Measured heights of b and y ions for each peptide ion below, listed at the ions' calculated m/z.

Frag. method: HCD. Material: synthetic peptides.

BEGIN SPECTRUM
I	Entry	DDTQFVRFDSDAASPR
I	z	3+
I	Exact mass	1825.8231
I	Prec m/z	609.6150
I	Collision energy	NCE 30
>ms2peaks
175.119:30 <y1>
231.061:220 <b2>
272.172:40 <y2>
332.109:80 <b3>
359.204:110 <y3>
430.241:200 <y4>
460.167:40 <b4>
501.278:260 <y5>
561.270:320 <y10²⁺>
607.236:40 <b5>
610.805:450 <y11²⁺>
616.305:90 <y6>
684.339:1000 <y12²⁺>
703.337:140 <y7>
748.368:400 <y13²⁺>
798.892:270 <y14²⁺>
818.364:40 <y8>
856.405:10 <y15²⁺>
862.405:30 <b7>
965.432:40 <y9>
1124.501:10 <b9>
END SPECTRUM

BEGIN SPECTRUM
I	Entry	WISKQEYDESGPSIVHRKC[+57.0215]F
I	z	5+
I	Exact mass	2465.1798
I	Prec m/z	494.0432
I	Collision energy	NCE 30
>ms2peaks
166.086:250 <y1>
300.171:160 <b2>
326.117:80 <y2>
374.190:120 <y5²⁺>
381.875:700 <y9³⁺>
387.203:20 <b3>
400.882:50 <y10³⁺>
423.724:240 <y6²⁺>
454.212:50 <y3>
468.235:40 <b7²⁺>
480.266:230 <y7²⁺>
523.782:890 <y8²⁺>
525.748:150 <b8²⁺>
572.308:1000 <y9²⁺>
590.269:40 <b9²⁺>
600.819:510 <y10²⁺>
610.313:110 <y4>
644.335:280 <y11²⁺>
708.856:50 <y12²⁺>
723.013:40 <y18³⁺>
747.372:270 <y5>
766.370:40 <y13²⁺>
772.399:40 <b6>
846.440:240 <y6>
935.462:20 <b7>
959.524:60 <y7>
1046.556:50 <y8>
1050.489:30 <b8>
END SPECTRUM

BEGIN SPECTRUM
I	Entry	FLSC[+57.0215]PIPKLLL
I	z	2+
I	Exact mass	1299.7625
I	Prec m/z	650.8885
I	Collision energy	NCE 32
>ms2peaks
132.102:90 <y1>
245.186:90 <y2>
261.160:490 <b2>
348.192:140 <b3>
358.270:20 <y3>
397.281:50 <y7²⁺>
477.296:70 <y8²⁺>
486.365:40 <y4>
508.222:70 <b4>
528.799:30 <b9²⁺>
583.418:1000 <y5>
605.275:30 <b5>
696.502:50 <y6>
718.359:100 <b6>
793.555:490 <y7>
943.507:40 <b8>
953.585:80 <y8>
1040.617:290 <y9>
1056.591:160 <b9>
1153.701:20 <y10>
1169.675:50 <b10>
END SPECTRUM